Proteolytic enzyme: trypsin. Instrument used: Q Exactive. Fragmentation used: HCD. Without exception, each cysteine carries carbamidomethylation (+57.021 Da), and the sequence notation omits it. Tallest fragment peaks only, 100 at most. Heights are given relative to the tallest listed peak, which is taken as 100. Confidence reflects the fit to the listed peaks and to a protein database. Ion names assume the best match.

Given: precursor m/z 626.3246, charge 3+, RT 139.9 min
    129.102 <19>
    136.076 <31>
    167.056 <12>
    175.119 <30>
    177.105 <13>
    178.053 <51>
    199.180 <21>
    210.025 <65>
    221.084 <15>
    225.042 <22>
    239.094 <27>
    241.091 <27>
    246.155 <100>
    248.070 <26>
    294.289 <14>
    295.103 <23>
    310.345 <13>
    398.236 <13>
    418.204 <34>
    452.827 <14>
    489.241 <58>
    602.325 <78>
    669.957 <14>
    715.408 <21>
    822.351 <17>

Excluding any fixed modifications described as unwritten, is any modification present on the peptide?
No modification to report.

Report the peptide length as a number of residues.
It contains 17 residues.

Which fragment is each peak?
175.119 [y1 +R], 246.155 [y2 +A], 418.204 [y4 +GD], 489.241 [y5 +A], 602.325 [y6 +L], 715.408 [y7 +L], 248.070 [b2 +SC], 822.351 [b7]

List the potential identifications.
SCIEQGFLNLLLAGDAR
Certainty: firm

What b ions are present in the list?
b2 and b7.

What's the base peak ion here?
m/z 246.155 corresponds to y2, i.e. the last 2 residues (AR), charge 1+.